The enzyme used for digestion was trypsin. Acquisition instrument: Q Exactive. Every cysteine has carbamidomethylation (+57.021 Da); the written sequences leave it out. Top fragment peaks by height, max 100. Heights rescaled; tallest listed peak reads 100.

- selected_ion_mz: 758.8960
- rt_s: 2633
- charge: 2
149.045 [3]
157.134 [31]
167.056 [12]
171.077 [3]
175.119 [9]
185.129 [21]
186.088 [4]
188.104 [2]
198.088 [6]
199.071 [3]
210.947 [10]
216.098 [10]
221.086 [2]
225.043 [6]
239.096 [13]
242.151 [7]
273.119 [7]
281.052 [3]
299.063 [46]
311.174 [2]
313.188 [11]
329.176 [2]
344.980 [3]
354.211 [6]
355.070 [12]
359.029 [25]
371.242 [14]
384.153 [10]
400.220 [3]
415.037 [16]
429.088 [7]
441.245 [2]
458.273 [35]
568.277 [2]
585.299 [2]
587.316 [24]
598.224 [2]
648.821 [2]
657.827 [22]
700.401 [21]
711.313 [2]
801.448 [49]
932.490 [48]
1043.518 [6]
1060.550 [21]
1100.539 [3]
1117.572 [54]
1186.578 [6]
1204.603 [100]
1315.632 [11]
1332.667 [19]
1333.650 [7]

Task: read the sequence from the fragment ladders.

With m/z 758.8960 and charge 2+, the precursor has a neutral mass of 1515.777 Da.

Here is the y series, read from the C-terminus and starting from water plus a proton (19.018):
y1 175.119: +156.101 = R
y3 371.242: +196.123 = perhaps P + V (order unknown)
y4 458.273: +87.031 = S
y5 587.316: +129.043 = E
y6 700.401: +113.085 = L/I
y7 801.448: +101.047 = T
y8 932.490: +131.042 = M
y9 1060.550: +128.060 = Q
y10 1117.572: +57.022 = G
y11 1204.603: +87.031 = S
y12 1332.667: +128.064 = Q
Difference between MH+ and the last y ion: 184.12 = perhaps A + L/I (order unknown)

Starting from a proton (1.007), the b series reads from the N-terminus:
b2 185.129: +184.122 = perhaps A + L/I (order unknown)
b3 313.188: +128.059 = Q
b4 400.220: +87.032 = S
b6 585.299: +185.079 = perhaps A + N, or G + Q (order unknown)

These steps get as far as {184.122}QSGQMTLES{196.123}R, leaving the gaps open. Each L may be isoleucine.

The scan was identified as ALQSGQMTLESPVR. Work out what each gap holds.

184.122 Da is AL, whose residues add up to 184.121.
196.123 Da is PV, whose residues add up to 196.121.
Calculated mass 1515.772 Da; observed 1515.777 Da.

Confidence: 99%
Identified fragments: {"y1": 175.119, "y3": 371.242, "y4": 458.273, "y5": 587.316, "y6": 700.401, "y7": 801.448, "y8": 932.490, "y9": 1060.550, "y10": 1117.572, "y11": 1204.603, "y12": 1332.667, "b2": 185.129, "b3": 313.188, "b4": 400.220, "b6": 585.299, "y3-NH3": 354.211, "y4-NH3": 441.245, "y9-NH3": 1043.518, "y10-NH3": 1100.539, "y12-NH3": 1315.632, "y12-H2O²⁺": 657.827, "b6-NH3": 568.277, "a2": 157.134, "GQ internal": 186.088, "QS-CO internal": 188.104, "QS-H2O internal": 198.088, "QS internal": 216.098, "LQ internal": 242.151, "QSG internal": 273.119}